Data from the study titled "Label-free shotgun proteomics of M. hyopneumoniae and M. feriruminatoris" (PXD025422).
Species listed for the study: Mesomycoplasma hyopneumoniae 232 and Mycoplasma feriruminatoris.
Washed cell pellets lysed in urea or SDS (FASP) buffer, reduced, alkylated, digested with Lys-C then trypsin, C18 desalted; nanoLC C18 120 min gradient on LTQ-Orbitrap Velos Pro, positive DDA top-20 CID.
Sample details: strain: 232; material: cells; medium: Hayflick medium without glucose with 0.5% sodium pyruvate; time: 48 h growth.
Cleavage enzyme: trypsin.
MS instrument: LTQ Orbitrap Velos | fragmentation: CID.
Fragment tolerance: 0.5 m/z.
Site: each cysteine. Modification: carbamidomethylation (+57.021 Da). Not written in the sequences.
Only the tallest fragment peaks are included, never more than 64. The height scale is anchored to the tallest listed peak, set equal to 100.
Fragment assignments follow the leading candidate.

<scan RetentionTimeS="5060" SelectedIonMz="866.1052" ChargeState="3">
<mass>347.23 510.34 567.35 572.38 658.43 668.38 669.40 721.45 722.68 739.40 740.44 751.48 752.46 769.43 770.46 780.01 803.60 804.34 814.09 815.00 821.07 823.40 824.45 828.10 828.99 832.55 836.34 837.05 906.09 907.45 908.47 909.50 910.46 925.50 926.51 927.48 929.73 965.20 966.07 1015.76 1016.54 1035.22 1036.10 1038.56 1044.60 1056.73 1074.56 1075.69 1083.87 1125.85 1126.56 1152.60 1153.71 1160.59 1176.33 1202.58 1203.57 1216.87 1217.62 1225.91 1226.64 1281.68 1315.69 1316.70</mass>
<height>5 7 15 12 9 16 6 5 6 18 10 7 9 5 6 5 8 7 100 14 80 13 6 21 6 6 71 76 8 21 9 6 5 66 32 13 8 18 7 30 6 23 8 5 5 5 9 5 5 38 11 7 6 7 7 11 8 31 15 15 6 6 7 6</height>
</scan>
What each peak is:
347.23 y(3)
510.34 y(4)
567.35 y(5)
658.43 b(12) 2+
668.38 y(6)
669.40 y(6) 13C
721.45 y(7)-H2O
739.40 y(7)
740.44 y(7) 13C
751.48 b(7)-H2O
752.46 b(7)-NH3
769.43 b(7)
780.01 b(14) 2+
823.40 b(8)-NH3
824.45 b(8)-NH3 13C
836.34 b(15) 2+
907.45 y(9)-H2O
925.50 y(9)
926.51 y(9) 13C
965.20 b(18) 2+
1015.76 b(19) 2+
1035.22 b(20)-H2O 2+
1038.56 y(10)
1074.56 b(10)
1075.69 b(10) 13C
1125.85 b(21) 2+
1152.60 y(11)
1153.71 y(11) 13C
1176.33 b(22) 2+
1202.58 b(11)
1203.57 b(11) 13C
1216.87 b(23)-H2O 2+
1225.91 b(23) 2+
1281.68 y(12)
1315.69 b(12)
1316.70 b(12) 13C
Top hit: VAIENNQASFQIENLGEATGYTVK
Chance of being right: 99%
Modifications: none
Formula: C113H178N30O40
Calculated monoisotopic mass: 2595.2817 Da
Precursor mass error: +4.7 ppm
Share of listed intensity explained: 55%
Bond coverage: 14 of 23
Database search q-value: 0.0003
From protein: DUF1410 domain-containing protein (mhp447, Q600K8)
Taxon: Mesomycoplasma hyopneumoniae
Order not shown by the fragments: V1-Q7, A8-F10, G16-E17